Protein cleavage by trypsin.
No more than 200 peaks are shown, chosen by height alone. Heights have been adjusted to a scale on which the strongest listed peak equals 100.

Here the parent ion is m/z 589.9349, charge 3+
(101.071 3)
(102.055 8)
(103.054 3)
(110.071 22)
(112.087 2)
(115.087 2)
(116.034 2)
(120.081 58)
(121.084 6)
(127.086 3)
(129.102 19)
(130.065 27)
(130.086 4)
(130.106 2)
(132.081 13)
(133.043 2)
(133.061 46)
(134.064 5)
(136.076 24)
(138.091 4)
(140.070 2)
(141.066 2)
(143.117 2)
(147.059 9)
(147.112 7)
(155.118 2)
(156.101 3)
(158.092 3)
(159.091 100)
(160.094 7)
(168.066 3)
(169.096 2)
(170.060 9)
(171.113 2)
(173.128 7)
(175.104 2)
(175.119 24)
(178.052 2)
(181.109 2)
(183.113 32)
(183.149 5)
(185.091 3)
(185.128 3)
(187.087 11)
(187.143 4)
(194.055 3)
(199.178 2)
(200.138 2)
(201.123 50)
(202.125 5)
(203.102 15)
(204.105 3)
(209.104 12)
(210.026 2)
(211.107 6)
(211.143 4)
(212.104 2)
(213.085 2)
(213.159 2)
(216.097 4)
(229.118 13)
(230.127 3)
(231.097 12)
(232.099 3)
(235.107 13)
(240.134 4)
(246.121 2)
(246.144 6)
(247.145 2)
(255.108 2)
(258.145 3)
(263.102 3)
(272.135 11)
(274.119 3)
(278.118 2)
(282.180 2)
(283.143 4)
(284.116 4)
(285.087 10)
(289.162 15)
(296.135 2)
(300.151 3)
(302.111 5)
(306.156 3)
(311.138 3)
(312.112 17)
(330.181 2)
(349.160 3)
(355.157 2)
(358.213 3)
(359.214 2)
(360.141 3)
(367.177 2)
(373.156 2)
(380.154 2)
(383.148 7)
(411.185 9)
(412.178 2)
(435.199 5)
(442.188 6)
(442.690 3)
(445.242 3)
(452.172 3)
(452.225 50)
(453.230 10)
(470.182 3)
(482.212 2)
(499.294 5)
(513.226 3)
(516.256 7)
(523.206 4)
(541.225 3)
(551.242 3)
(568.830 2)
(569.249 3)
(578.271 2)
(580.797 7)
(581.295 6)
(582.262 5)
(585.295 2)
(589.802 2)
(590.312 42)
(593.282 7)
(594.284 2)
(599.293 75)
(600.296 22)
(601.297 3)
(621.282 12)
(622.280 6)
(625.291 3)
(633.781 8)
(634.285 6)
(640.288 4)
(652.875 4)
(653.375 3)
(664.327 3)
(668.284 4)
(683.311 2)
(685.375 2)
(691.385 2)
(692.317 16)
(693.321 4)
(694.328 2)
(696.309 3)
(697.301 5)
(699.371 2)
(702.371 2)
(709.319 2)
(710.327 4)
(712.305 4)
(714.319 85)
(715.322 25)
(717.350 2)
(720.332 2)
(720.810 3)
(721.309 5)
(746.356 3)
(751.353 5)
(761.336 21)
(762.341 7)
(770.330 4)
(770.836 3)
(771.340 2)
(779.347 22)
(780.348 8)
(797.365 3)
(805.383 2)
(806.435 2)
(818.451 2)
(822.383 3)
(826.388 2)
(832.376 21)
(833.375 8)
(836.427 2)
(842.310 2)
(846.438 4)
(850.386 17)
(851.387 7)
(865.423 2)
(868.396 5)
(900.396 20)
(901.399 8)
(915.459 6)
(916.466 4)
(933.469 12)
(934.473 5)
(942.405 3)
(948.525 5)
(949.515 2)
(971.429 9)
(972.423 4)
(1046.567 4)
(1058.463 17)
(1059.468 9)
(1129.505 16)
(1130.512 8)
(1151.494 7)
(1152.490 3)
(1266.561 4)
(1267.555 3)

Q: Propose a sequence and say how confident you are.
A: EVVC[Propionamide]HASAWDFYNR (probable)

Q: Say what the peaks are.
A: 159.091 immonium W, 714.319 y5+, 599.293 y4+, 120.081 immonium F, 201.123 a2+, 452.225 y3+, 715.322 y5+ isotope, 136.076 immonium Y, 175.119 y1+, 600.296 y4+ isotope, 779.347 b7-H2O+, 110.071 immonium H, 761.336 y12-H2O++, 900.396 y6+, 1058.463 y8+, 850.386 b8-H2O+, 312.112 internal C[Propionamide]H, 692.317 b6-H2O+, 1129.505 y9+, 289.162 y2+, 229.118 b2+, 235.107 internal DF-CO, 209.104 internal HA, 621.282 b5-H2O+, 272.135 y2-NH3+, 453.230 y3+ isotope, 971.429 y7+, 1059.468 y8+ isotope, 102.055 a1+, 780.348 b7-H2O+ isotope, 1130.512 y9+ isotope, 633.781 y10++, 901.399 y6+ isotope, 851.387 b8-H2O+ isotope, 160.094 immonium W isotope, 383.148 internal C[Propionamide]HA, 1151.494 b10-H2O+, 442.188 y6-NH3++, 622.280 b5-H2O+ isotope, 634.285 y10++ isotope, 211.107 b2-H2O+, 121.084 immonium F isotope, 721.309 y11++ isotope, 302.111 internal WD, 435.199 y3-NH3+, 697.301 y5-NH3+, 868.396 b8+, 202.125 a2+ isotope, 582.262 y4-NH3+, 710.327 b6+, 693.321 b6-H2O+ isotope, 283.143 internal FY-CO, 284.116 internal C[Propionamide]H-CO, 1266.561 y10+, 696.309 y5-H2O+, 1267.555 y10+ isotope, 1152.490 b10-H2O+ isotope, 601.297 y4+ 2nd isotope, 720.810 y11++, 797.365 b7+, 470.182 internal C[Propionamide]HAS, 442.690 y6-NH3++ isotope, 300.151 y4++, 274.119 internal VC[Propionamide], 311.138 internal FY, 158.092 y1-NH3+, 263.102 internal DF, 296.135 internal HAS, 181.109 internal HA-CO, 112.087 immonium R-NH3, 694.328 b6-H2O+ 2nd isotope